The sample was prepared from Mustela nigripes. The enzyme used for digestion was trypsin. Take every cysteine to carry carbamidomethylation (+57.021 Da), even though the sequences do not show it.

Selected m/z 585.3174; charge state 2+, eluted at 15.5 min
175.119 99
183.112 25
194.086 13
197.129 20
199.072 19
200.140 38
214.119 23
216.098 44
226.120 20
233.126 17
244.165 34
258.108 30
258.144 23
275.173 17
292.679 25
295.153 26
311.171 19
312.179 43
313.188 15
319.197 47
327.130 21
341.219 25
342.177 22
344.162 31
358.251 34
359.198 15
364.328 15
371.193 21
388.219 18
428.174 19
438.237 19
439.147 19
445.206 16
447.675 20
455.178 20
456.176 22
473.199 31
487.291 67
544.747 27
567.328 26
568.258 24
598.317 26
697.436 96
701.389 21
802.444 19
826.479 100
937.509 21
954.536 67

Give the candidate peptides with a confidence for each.
TNQEIPVNVR
Confidence in the match: very high, 99%

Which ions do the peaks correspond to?
175.119 is y1; 197.129 is internal-PV; 199.072 is b2-17; 214.119 is internal-VN; 216.098 is b2; 258.108 is internal-QE; 292.679 is y5^2; 311.171 is internal-PVN; 313.188 is internal-VNV; 327.130 is b3-17; 371.193 is internal-QEI; 445.206 is a4; 456.176 is b4-17; 473.199 is b4; 567.328 is y5-17; 697.436 is y6; 826.479 is y7; 937.509 is y8-17; 954.536 is y8